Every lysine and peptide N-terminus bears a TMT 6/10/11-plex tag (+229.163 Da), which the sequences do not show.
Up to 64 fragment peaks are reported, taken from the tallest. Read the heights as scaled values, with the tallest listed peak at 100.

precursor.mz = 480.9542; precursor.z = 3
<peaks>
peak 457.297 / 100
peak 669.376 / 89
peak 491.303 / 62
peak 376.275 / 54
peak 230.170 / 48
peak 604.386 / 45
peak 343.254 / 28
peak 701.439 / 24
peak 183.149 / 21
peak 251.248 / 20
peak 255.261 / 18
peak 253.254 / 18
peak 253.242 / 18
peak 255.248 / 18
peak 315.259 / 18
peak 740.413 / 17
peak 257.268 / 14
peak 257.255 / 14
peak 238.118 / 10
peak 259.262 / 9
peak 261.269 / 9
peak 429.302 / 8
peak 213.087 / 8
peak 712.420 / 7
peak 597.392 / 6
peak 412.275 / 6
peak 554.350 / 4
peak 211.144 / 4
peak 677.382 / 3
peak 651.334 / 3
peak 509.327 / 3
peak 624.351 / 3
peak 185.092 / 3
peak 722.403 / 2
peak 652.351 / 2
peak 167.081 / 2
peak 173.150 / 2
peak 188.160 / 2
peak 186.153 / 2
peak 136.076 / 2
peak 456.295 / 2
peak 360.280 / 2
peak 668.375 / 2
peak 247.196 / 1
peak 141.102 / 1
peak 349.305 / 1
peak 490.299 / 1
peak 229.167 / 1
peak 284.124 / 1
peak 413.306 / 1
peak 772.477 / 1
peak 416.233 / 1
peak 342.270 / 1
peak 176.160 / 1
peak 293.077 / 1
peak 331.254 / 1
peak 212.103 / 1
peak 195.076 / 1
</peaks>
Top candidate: INPDAPLDK
Reliability: very strong
Elemental formula: C59[13C]8H111N13[15N]2O19; Error: +1.2 ppm; Intensity explained: 73%; Backbone bonds with an ion: 8 of 8; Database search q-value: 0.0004; Neutral mass: 1439.841 Da; Order not shown by the fragments: none
Annotation: 376.275 (y1), 491.303 (y2), 604.386 (y3), 701.439 (y4), 772.477 (y5), 343.254 (b1), 457.297 (b2), 554.350 (b3), 669.376 (b4), 740.413 (b5), 652.351 (b4-NH3), 722.403 (b5-H2O), 315.259 (a1), 429.302 (a2), 712.420 (a5), 183.149 (PL-CO internal), 185.092 (PD-CO internal), 211.144 (PL internal), 212.103 (NP internal), 213.087 (PD internal), 284.124 (PDA internal), 230.170 (whole tag)

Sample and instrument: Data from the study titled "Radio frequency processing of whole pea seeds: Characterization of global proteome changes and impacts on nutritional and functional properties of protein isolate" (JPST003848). The sample was taken from Lathyrus oleraceus subsp. oleraceus. Sample conditions: material: seed protein isolate. Protein cleavage by trypsin. MS/MS acquired on Q Exactive.